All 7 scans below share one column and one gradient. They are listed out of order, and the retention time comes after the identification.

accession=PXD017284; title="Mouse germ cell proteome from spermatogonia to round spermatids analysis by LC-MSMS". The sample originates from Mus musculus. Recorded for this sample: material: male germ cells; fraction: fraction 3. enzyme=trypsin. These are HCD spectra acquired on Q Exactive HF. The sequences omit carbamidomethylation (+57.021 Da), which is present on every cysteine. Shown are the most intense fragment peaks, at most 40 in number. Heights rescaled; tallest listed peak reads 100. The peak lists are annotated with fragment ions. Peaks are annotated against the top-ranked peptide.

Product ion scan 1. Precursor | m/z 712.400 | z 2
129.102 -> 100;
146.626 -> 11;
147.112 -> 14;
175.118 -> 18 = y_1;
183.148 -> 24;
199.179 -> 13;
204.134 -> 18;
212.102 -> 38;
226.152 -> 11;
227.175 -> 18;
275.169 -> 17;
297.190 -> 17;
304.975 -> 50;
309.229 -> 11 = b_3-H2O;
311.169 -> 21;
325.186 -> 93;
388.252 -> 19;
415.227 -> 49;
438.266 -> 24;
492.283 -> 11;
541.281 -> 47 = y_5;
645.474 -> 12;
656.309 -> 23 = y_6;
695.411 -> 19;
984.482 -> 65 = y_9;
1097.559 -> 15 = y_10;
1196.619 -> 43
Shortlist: {"KVVITNLN(deam)GHTAR": "99%"}
Retention time: 26.5 min

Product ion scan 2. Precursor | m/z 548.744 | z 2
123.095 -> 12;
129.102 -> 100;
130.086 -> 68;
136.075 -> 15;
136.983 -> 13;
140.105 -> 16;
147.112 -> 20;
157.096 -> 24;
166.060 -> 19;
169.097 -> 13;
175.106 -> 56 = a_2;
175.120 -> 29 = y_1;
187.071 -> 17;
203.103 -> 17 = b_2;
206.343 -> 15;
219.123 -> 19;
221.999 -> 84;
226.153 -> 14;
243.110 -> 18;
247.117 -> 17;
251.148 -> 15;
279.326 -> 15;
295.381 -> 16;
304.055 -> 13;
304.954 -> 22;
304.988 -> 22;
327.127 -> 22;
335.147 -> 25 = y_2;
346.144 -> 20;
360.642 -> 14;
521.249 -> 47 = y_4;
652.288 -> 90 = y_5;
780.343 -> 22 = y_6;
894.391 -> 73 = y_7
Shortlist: {"TTNQMSVCR": "99%"}
Retention time: 19.1 min

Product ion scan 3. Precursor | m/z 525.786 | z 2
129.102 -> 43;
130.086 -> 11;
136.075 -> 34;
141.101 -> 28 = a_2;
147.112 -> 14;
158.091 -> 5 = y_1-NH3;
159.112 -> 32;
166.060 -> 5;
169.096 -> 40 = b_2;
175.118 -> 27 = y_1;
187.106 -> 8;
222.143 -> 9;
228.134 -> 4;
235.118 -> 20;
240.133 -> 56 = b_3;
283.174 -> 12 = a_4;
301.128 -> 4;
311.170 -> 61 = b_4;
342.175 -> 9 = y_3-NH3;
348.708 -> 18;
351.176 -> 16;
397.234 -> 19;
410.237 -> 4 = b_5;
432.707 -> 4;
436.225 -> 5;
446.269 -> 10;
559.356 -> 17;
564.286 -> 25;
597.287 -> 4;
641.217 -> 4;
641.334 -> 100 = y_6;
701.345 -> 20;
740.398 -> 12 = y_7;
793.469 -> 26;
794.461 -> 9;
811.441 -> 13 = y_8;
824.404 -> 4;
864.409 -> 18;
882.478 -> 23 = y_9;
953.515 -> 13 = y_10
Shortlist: {"PAAAVPGQPSR": "99%"}
Retention time: 20.7 min

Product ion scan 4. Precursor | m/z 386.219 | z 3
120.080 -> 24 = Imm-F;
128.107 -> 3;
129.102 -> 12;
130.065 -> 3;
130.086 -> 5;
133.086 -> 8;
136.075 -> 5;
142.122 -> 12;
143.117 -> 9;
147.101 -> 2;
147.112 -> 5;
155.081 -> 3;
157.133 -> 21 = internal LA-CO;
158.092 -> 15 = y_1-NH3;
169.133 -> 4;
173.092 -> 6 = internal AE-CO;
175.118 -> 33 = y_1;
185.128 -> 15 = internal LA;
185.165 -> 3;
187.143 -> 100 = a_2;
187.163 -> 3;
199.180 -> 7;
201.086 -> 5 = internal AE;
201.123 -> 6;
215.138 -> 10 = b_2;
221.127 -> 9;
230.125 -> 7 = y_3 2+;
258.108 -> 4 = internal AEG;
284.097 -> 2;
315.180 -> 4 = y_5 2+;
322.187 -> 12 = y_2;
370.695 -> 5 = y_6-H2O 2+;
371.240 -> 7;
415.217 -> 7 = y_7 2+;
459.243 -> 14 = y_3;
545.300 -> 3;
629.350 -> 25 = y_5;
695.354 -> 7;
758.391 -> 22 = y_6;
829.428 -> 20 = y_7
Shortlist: {"TILAEGLHFR": "99%"}
Retention time: 56.7 min

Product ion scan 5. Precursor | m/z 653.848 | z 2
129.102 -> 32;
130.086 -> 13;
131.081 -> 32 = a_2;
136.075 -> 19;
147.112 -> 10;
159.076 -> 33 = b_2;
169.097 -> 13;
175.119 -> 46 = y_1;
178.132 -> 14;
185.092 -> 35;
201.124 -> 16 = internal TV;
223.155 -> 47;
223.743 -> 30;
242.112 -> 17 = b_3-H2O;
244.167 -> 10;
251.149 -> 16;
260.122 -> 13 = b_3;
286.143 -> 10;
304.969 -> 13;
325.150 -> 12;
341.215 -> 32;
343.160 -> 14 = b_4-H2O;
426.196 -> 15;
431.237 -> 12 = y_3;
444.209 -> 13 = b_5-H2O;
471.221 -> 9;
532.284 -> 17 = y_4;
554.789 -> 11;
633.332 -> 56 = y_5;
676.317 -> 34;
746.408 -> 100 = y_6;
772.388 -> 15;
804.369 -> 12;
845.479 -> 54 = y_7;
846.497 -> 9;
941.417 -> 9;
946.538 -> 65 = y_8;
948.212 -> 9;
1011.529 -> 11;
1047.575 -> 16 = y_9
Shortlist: {"SATTTVLTTQQR": "99%"}
Retention time: 27.7 min

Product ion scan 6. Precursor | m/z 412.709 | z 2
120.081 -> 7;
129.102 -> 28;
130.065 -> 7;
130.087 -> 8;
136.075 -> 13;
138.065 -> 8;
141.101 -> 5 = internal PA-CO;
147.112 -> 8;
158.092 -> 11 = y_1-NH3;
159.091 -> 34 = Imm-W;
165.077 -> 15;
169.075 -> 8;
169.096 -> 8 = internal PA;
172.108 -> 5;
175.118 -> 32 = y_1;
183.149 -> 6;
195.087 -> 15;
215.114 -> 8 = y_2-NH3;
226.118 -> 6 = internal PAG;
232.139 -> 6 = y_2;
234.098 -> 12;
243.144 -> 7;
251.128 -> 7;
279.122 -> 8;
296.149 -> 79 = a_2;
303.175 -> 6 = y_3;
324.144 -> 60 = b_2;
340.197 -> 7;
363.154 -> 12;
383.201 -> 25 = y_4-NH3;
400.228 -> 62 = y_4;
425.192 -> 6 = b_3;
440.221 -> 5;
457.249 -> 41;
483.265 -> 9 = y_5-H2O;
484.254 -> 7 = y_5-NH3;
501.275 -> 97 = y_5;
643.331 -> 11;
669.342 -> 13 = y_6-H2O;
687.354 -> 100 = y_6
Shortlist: {"HWTPAGR": "99%"}
Retention time: 18.2 min

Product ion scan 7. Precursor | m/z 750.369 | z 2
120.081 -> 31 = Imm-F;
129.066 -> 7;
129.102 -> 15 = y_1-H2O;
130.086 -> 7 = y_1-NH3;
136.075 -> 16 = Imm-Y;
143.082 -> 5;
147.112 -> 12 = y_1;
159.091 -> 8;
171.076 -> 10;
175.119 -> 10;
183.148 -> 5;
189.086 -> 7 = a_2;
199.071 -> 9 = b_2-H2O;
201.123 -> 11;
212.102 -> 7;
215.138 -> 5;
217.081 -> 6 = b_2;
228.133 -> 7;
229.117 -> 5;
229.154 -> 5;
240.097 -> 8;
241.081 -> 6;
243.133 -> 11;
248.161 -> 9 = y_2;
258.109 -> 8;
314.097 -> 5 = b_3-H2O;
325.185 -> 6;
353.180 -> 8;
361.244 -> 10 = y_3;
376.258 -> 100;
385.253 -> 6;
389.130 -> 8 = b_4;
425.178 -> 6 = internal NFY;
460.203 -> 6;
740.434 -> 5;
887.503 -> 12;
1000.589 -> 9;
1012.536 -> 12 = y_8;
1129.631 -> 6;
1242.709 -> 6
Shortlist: {"N(deam)TDGVNFYNILTK": "98%"}
Retention time: 80.0 min